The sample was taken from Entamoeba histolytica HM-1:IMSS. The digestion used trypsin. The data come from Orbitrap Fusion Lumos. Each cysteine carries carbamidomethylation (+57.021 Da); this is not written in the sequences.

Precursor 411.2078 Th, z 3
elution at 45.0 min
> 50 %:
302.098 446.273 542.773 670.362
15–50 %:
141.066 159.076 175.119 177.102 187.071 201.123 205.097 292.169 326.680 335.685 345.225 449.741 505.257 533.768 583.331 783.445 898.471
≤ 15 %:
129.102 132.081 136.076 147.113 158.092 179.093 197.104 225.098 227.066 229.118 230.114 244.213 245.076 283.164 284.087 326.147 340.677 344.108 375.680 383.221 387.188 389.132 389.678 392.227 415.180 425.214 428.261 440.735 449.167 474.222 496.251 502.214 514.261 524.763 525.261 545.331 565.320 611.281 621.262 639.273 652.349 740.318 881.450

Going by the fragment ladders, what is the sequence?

Converting the precursor at m/z 411.2078 (3+) to neutral mass gives 1230.602 Da.

In the y series, reading runs from the C-terminus and begins at water plus a proton (19.018):
y1 175.119: +156.101 = R
y3 345.225: +170.106 = maybe A + V, or G + L/I; order not shown
y4 446.273: +101.048 = T
y5 583.331: +137.058 = H
y6 670.362: +87.031 = S
y7 783.445: +113.083 = L/I
y8 898.471: +115.026 = D
The gap from the last y ion to the whole peptide (MH+) is 333.14, which corresponds to maybe F + W; order not shown

b ladder (N-terminus first), start = proton (1.007):
b2 205.097: +204.090 = maybe F + G; order not shown
b4 449.167: +244.070 = maybe D + E, or M(+15.99) + P; order not shown

Between the cleavages of b 205.097 and y 898.471, by the precursor mass: 129.05 = E

Partial sequence: <204.090>EDLSHT<170.106>R. Any L could be I.

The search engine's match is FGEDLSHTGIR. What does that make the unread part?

Gap 204.090 -> FG (204.090)
Gap 170.106 -> GI (170.106)
Whole peptide: calculated 1230.599 Da, measured 1230.602.

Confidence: 0.99
Matched peaks: 670.362 is y6; 302.098 is int GED; 542.773 is y10++; 446.273 is y4; 583.331 is y5; 449.741 is y8++; 187.071 is int GE; 335.685 is y6++; 292.169 is y5++; 898.471 is y8; 177.102 is a2; 159.076 is int TG; 175.119 is y1; 345.225 is y3; 505.257 is y9-H2O++; 533.768 is y10-H2O++; 783.445 is y7; 205.097 is b2; 201.123 is int LS; 141.066 is int TG-H2O; 326.680 is y6-H2O++; 392.227 is y7++; 514.261 is y9++; 652.349 is y6-H2O; 383.221 is y7-H2O++; 283.164 is y5-H2O++; 440.735 is y8-H2O++; 245.076 is int ED; 229.118 is int DL; 565.320 is y5-H2O; 225.098 is int SH; 284.087 is int GED-H2O; 227.066 is int ED-H2O; 428.261 is y4-H2O; 881.450 is y8-NH3; 197.104 is int SH-CO; 449.167 is b4; 415.180 is int GEDL; 158.092 is y1-NH3; 326.147 is int SHT